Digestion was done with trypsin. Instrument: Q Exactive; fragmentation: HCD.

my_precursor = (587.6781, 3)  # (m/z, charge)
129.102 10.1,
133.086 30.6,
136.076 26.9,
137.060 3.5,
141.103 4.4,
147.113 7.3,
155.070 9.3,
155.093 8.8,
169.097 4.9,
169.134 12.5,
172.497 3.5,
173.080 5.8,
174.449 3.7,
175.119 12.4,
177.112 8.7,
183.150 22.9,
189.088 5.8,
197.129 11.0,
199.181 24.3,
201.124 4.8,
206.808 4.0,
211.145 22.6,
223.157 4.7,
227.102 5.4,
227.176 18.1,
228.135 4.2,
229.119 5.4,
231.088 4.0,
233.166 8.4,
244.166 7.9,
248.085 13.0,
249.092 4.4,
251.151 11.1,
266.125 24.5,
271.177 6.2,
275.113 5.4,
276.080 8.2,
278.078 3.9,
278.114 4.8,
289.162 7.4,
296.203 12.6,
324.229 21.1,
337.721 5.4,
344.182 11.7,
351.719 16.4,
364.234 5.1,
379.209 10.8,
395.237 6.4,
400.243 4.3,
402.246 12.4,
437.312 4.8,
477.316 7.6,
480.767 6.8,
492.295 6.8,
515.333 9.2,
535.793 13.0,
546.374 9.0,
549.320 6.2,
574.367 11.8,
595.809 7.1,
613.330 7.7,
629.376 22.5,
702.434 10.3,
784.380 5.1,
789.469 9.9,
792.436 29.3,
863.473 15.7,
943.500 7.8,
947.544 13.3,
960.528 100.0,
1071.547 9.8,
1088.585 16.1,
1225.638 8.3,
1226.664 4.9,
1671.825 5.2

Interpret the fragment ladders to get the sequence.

A neutral mass of 1760.012 Da follows from the precursor at m/z 587.6781 with charge 3+.

The y series goes from the C-terminus, and its starting value is water plus a proton (19.018):
y1 175.119: +156.101 = R
y2 289.162: +114.043 = N
y3 402.246: +113.084 = L/I
y4 515.333: +113.087 = L/I
y5 629.376: +114.043 = N
y6 792.436: +163.060 = Y
y7 863.473: +71.037 = A
y8 960.528: +97.055 = P
y9 1088.585: +128.057 = Q
y10 1225.638: +137.053 = H
End of the y ladder to MH+: 535.38 = a gap that this step does not resolve

That gives <535.38>HQPAYNLLNR; these steps do not settle the rest. Leu and Ile weigh the same, so both are written L.

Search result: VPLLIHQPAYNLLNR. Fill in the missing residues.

535.38: VPLLI, 535.373 by calculation
Calculated mass 1760.010 Da; observed 1760.012 Da.

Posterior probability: 99%
Annotated peaks:
y1+ 175.119
y2+ 289.162
y3+ 402.246
y4+ 515.333
y5+ 629.376
y6+ 792.436
y7+ 863.473
y8+ 960.528
y8++ 480.767
y9+ 1088.585
y10+ 1225.638
y10++ 613.330
b2+ 197.129
y8-NH3+ 943.500
a2+ 169.134
internal PLL 324.229
internal LIH 364.234
internal IHQ 379.209
internal PLLI 437.312
internal LLIH 477.316
internal LIHQ 492.295
internal PLLIHQ 702.434
immonium Y 136.076